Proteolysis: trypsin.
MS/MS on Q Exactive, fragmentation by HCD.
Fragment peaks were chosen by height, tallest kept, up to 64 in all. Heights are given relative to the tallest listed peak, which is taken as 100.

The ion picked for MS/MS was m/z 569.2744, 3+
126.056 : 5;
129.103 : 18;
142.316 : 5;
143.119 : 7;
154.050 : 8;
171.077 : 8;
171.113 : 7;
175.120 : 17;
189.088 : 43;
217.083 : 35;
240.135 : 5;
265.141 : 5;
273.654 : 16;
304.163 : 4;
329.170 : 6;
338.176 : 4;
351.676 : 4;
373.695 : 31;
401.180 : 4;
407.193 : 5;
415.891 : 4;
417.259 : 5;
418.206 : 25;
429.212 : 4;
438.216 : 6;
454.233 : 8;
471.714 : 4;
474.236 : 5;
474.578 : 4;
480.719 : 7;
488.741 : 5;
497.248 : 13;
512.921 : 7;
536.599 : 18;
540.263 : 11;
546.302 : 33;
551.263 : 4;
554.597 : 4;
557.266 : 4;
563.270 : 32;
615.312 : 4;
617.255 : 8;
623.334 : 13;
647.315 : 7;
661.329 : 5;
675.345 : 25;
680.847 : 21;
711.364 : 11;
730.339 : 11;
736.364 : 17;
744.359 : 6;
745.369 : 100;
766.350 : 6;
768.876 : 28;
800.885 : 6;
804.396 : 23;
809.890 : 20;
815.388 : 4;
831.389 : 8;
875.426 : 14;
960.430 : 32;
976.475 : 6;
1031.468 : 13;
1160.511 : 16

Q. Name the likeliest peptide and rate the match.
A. SEEN[+0.9840]RITEAEKNER, near certain, 99%

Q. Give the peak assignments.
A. [(175.120, "y1"), (189.088, "a2"), (217.083, "b2"), (265.141, "y4-NH3^2"), (273.654, "y4^2"), (304.163, "y2"), (329.170, "y5-H2O^2"), (338.176, "y5^2"), (373.695, "y6^2"), (401.180, "y3-NH3"), (407.193, "b7-H2O^2"), (418.206, "y3"), (429.212, "y7-H2O^2"), (438.216, "y7^2"), (454.233, "y11^3"), (471.714, "b8-H2O^2"), (480.719, "b8^2"), (488.741, "y8^2"), (497.248, "y12^3"), (540.263, "y13^3"), (546.302, "y4"), (563.270, "parent-H2O^3"), (617.255, "b5"), (623.334, "y10^2"), (675.345, "y5"), (680.847, "y11^2"), (730.339, "b6"), (736.364, "y12-H2O^2"), (745.369, "y12^2"), (766.350, "b13^2"), (800.885, "y13-H2O^2"), (809.890, "y13^2"), (831.389, "b7"), (875.426, "y7"), (960.430, "b8"), (976.475, "y8"), (1031.468, "b9"), (1160.511, "b10")]